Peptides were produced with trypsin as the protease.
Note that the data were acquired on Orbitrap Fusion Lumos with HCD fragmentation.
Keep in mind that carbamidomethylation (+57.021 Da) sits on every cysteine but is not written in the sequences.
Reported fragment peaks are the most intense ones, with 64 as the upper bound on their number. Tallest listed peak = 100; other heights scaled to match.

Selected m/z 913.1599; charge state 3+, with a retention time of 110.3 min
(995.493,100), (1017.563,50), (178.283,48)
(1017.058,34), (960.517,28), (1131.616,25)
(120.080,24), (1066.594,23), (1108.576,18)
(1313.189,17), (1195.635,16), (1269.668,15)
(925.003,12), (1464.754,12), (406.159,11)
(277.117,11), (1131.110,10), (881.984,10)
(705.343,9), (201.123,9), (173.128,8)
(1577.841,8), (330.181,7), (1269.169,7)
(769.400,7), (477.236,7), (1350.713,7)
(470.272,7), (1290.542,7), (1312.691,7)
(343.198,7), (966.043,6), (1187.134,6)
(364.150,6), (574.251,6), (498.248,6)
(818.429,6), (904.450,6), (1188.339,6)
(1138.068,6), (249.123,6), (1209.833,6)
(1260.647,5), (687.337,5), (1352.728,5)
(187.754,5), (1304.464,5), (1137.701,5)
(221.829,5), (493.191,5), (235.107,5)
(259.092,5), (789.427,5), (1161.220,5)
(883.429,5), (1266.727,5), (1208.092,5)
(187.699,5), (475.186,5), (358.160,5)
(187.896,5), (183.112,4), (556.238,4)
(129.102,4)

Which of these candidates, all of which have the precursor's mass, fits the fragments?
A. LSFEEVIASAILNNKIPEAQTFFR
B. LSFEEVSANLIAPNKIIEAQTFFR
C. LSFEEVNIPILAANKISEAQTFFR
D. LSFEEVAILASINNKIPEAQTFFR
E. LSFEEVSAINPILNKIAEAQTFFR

A - LSFEEVIASAILNNKIPEAQTFFR. In terms of matched b and y ions, the counts are 20 for A, 10 for B, 10 for C, 18 for D and 10 for E.

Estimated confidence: very high, 99%
Labelled peaks: F immonium = 120.080 | a2 = 173.128 | b2-H2O = 183.112 | b2 = 201.123 | int SF = 235.107 | int TF = 249.123 | int EE = 259.092 | int FE = 277.117 | b3-H2O = 330.181 | int IASA = 343.198 | int EEV = 358.160 | int SFE = 364.150 | int FEE = 406.159 | int LNNK = 470.272 | b4 = 477.236 | int SFEE = 493.191 | y8++ = 498.248 | b6-H2O = 687.337 | b6 = 705.343 | y6 = 769.400 | y13++ = 789.427 | b7 = 818.429 | y16++ = 925.003 | y17++ = 960.517 | y8 = 995.493 | y18++ = 1017.058 | y18++ iso1 = 1017.563 | y19++ = 1066.594 | y9 = 1108.576 | y20++ = 1131.110 | y20++ iso1 = 1131.616 | y21-NH3++ = 1187.134 | y21++ = 1195.635 | y22-NH3++ = 1260.647 | y22++ = 1269.169 | y22++ iso1 = 1269.668 | y23++ = 1312.691 | y23++ iso1 = 1313.189 | y11 = 1350.713 | y12 = 1464.754 | y13 = 1577.841